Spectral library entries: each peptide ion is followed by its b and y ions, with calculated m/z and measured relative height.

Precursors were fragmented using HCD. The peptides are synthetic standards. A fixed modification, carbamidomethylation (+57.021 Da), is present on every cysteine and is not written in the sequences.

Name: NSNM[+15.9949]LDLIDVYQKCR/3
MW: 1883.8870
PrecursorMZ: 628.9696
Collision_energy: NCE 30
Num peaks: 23
175.119 80 y1
202.082 330 b2
316.125 80 b3
335.150 130 y2
377.687 140 y5++
427.221 320 y6++
463.161 90 b4
463.245 180 y3
484.735 170 y7++
541.277 250 y8++
591.303 360 y4
597.819 380 y9++
655.332 999 y10++
711.874 779 y11++
754.366 500 y5
785.392 370 y12++
842.413 310 y13++
853.435 210 y6
885.929 110 y14++
968.462 629 y7
1081.546 210 y8
1194.630 50 y9
1309.657 80 y10

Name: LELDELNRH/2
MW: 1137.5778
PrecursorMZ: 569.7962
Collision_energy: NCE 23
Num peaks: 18
156.077 420 y1
243.134 809 b2
312.178 50 y2
334.677 20 y5++
356.218 110 b3
392.191 40 y6++
426.221 180 y3
448.733 999 y7++
471.245 120 b4
513.254 380 y8++
539.305 190 y4
600.288 70 b5
668.347 280 y5
713.372 50 b6
783.374 509 y6
896.458 829 y7
983.516 310 b8
1025.501 80 y8

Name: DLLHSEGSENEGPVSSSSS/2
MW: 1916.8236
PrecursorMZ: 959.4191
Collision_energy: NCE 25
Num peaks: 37
106.050 20 y1
193.082 350 y2
229.118 70 b2
280.114 330 y3
342.202 20 b3
367.146 250 y4
454.178 999 y5
479.261 190 b4
541.741 20 b10++
553.246 30 y6
566.293 120 b5
606.262 60 b11++
634.773 210 b12++
650.299 659 y7
683.299 350 b13++
695.336 290 b6
707.321 769 y8
732.834 529 b14++
752.357 150 b7
776.350 430 b15++
819.866 80 b16++
836.363 210 y9
839.389 180 b8
845.364 150 y17++
863.382 80 b17++
906.898 60 b18++
950.406 390 y10
968.432 420 b9
1079.449 20 y11
1082.475 340 b10
1166.481 20 y12
1211.517 909 b11
1223.502 40 y13
1268.539 719 b12
1365.592 20 b13
1464.660 420 b14
1551.692 40 b15

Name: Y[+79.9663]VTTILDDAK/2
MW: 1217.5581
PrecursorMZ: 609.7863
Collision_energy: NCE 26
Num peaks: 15
147.113 70 y1
218.150 80 y2
333.177 60 y3
343.105 250 b2
438.737 30 y8++
444.153 200 b3
448.204 130 y4
545.201 50 b4
561.288 569 y5
658.285 30 b5
674.372 290 y6
771.369 20 b6
775.420 360 y7
876.467 999 y8
975.536 30 y9

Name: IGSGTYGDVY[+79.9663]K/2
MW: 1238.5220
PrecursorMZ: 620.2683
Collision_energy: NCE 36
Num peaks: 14
147.113 150 y1
171.113 330 b2
258.145 60 b3
315.166 10 b4
390.142 999 y2
412.665 40 y6++
489.211 460 y3
604.238 210 y4
661.259 789 y5
824.323 450 y6
925.370 110 y7
982.392 170 y8
1069.424 110 y9
1126.445 320 y10

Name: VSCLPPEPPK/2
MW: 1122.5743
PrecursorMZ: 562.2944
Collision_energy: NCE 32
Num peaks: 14
147.113 20 y1
187.108 60 b2
244.166 40 y2
332.687 70 y6++
341.218 370 y3
347.138 110 b3
460.222 20 b4
470.261 10 y4
567.314 60 y5
664.366 999 y6
777.451 140 y7
783.371 30 b7
937.481 90 y8
1024.513 80 y9

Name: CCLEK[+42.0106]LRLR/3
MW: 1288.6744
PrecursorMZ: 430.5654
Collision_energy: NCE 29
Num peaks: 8
175.119 100 y1
279.198 50 y4++
288.203 20 y2
321.069 70 b2
364.250 210 y5++
428.772 509 y6++
485.314 999 y7++
565.329 599 y8++

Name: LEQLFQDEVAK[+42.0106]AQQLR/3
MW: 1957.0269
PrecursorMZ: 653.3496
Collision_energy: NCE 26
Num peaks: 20
175.119 230 y1
243.134 140 b2
288.203 160 y2
371.193 290 b3
393.235 240 y6++
416.262 240 y3
428.754 190 y7++
484.277 210 b4
544.320 549 y4
615.357 999 y5
631.345 220 b5
759.404 60 b6
785.463 569 y6
856.500 849 y7
858.457 40 y14++
874.430 70 b7
955.568 170 y8
1003.473 340 b8
1102.542 180 b9
1173.579 170 b10

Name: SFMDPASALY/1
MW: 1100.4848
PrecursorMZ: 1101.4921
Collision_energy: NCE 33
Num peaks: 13
182.081 40 y1
235.108 999 b2
295.165 210 y2
366.148 180 b3
366.202 20 y3
453.234 30 y4
481.175 689 b4
578.228 170 b5
621.324 559 y6
649.265 350 b6
736.297 330 b7
807.334 699 b8
920.418 170 b9